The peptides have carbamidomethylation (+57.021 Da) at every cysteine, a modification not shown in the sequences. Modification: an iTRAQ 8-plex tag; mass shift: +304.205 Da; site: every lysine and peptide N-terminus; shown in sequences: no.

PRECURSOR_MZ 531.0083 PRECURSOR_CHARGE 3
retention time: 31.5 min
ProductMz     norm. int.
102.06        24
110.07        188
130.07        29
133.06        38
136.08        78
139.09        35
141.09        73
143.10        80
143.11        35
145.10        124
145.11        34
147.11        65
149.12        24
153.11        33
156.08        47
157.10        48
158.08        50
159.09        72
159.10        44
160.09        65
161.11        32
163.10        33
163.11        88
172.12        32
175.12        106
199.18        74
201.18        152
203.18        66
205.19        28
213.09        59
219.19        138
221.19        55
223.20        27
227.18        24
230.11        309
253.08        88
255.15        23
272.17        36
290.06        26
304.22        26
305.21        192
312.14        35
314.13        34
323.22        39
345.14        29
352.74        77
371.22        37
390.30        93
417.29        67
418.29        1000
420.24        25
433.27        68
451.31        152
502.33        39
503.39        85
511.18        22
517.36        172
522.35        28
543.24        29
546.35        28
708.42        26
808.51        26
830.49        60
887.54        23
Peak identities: y1 = 175.12; y2 = 272.17; y3(2+) = 352.74; b1 = 433.27; b2 = 546.35; b5 = 887.54; y2-17 = 255.15
Best hit: QILIDKPR (90%)
Modified residues: only the fixed ones
Molecular formula: C58[13C]14H127N19[15N]2O18
Monoisotopic mass: 1590.0078 Da
Explained intensity: 7%
Backbone bonds with an ion: 5 of 7
Protein match: Ubiquinone biosynthesis protein COQ4 homolog, mitochondrial (C7M84_020411, A0A3R7LSH0)
Precursor neutral mass: 1590.003 Da
Order not fixed by the main ion series: L3-D5

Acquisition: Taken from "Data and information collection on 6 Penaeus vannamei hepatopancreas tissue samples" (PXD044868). Biological source: Penaeus vannamei. Recorded for this sample: material: hepatopancreas; treatment: white spot syndrome virus infection; time: 12 h post infection. Digestion was done with trypsin. Run on Q Exactive HF.